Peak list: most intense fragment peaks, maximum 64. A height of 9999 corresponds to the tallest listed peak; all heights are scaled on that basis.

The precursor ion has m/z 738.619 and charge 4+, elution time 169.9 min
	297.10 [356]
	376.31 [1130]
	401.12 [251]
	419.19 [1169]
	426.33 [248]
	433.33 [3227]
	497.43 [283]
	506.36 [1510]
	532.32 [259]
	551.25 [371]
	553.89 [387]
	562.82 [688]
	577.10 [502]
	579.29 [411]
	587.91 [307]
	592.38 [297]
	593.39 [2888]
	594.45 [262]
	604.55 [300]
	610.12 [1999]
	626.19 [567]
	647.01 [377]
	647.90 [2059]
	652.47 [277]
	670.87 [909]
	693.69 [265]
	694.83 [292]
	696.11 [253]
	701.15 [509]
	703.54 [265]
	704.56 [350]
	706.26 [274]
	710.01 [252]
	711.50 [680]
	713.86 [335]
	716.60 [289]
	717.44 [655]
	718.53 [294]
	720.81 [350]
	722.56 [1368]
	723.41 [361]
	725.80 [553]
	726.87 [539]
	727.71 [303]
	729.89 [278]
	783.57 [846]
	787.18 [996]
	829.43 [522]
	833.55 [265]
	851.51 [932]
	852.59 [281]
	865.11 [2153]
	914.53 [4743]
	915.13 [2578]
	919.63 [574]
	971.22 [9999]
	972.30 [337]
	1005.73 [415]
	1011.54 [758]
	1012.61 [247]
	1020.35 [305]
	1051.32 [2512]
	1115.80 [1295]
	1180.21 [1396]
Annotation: 376.31 y1, 433.33 y2, 506.36 y6^2, 562.82 y7^2, 587.91 b9^2, 593.39 y3, 594.45 y3 13C, 652.47 b10^2, 722.56 y4, 723.41 y4 13C, 783.57 b12^2, 833.55 y5-H2O, 851.51 y5, 852.59 y5 13C, 865.11 b13^2, 914.53 b14^2, 971.22 b15^2, 1011.54 y6, 1012.61 y6 13C, 1051.32 b16^2, 1115.80 b17^2, 1180.21 b18^2
Likeliest peptide: (+229.16)-VVHQPGPVMEFDYVIC(+57.02)EEC(+57.02)GK(+229.16) (confidence 99%)
Formula: C125[13C]8H205N29[15N]2O38S3; Calculated monoisotopic mass: 2950.4433 Da; Organism: Homo sapiens; Precursor neutral mass: 2950.447 Da; Stretches of unproven order: V1-M9, F11-D12

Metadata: The sample was obtained from Homo sapiens. Conditions of this sample: run type: fraction series; strain: Jurkat; material: cells; health: T-cell acute lymphoblastic leukemia cell line; time: 4 hours; tmt channels: vehicle (DMSO) x3, ALV1 1 µM, ALV2 1 µM; fraction: 16. Protease for the digest: trypsin. The peptide ions were fragmented by CID; the mass spectrometer was Orbitrap Fusion Lumos. Fragment tolerance: 0.5 m/z.